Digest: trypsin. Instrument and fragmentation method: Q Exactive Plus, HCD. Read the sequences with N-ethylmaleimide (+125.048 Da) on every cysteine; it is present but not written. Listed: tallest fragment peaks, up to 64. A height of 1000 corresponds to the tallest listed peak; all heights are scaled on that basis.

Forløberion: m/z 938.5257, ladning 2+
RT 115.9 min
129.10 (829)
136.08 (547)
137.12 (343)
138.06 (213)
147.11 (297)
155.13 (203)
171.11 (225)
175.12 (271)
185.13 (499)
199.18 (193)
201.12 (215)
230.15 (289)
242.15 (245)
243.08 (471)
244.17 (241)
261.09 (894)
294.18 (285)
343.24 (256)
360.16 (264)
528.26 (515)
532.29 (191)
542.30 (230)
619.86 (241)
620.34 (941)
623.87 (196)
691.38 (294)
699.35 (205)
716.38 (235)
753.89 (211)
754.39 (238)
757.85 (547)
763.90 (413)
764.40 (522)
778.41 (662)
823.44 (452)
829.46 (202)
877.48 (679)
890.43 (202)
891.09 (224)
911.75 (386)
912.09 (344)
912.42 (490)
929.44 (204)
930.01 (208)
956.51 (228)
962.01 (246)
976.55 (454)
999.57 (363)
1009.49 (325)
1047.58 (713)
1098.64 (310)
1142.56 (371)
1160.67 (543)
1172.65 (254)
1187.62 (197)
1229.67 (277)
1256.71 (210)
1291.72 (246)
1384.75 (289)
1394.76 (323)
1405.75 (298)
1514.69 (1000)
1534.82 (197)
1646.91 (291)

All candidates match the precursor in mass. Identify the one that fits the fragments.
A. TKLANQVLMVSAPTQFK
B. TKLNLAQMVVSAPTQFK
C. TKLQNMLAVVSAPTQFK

The peptide is TKLQNMLAVVSAPTQFK (C). Ion types: b and y; matched: 12 for A, 13 for B and 19 for C.

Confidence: 99%
Ion assignments: y1-H2O (129.10), y1 (147.11), b2 (230.15), y2 (294.18), b3 (343.24), y5 (620.34), y6 (691.38), b6-NH3 (699.35), b6 (716.38), y7 (778.41), b7 (829.46), y8 (877.48), p-NH3 2+ (930.01), y9 (976.55), b9 (999.57), y10 (1047.58), b10 (1098.64), y11 (1160.67), b12 (1256.71), y12 (1291.72), y13 (1405.75), y15 (1646.91)